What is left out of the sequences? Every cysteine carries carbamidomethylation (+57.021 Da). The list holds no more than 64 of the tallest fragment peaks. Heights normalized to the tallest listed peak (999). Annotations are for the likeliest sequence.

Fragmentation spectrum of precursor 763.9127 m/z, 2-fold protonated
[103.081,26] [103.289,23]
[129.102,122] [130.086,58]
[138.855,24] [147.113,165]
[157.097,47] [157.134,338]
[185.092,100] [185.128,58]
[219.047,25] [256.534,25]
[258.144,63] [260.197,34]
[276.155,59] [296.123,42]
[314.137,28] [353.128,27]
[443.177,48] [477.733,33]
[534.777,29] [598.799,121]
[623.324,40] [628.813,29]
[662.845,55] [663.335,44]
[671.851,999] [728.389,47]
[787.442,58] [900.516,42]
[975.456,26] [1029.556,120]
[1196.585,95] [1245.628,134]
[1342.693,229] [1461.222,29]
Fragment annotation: y1 (147.113) | y2 (276.155) | y6 (787.442) | y7 (900.516) | y8 (1029.556) | y10 (1245.628) | y10++ (623.324) | y11 (1342.693) | y11++ (671.851) | y12++ (728.389) | b2 (185.128) | y1-H2O (129.102) | y1-NH3 (130.086) | y2-H2O (258.144) | y11-H2O++ (662.845) | y11-NH3++ (663.335) | a2 (157.134) | internal PS-CO (157.097) | internal PS (185.092) | internal PSE-H2O (296.123) | internal PSE (314.137) | internal PSEE (443.177)
Candidates, best first:
  ALPSEELNRQLEK [0.99]
Modifications: none
Calculated monoisotopic mass: 1525.8100 Da
Error: +0.5 ppm
Share of listed intensity explained: 84%
Bond coverage: 8 of 12
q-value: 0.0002
Organism: Homo sapiens

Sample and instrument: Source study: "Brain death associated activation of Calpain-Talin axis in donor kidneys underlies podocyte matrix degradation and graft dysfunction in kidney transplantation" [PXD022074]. Taxon: Homo sapiens. Conditions of this sample: run type: fraction series; material: kidney cortex biopsy, pooled; fraction: gel slice 05. Digest: trypsin. Spectra were acquired on Q Exactive HF.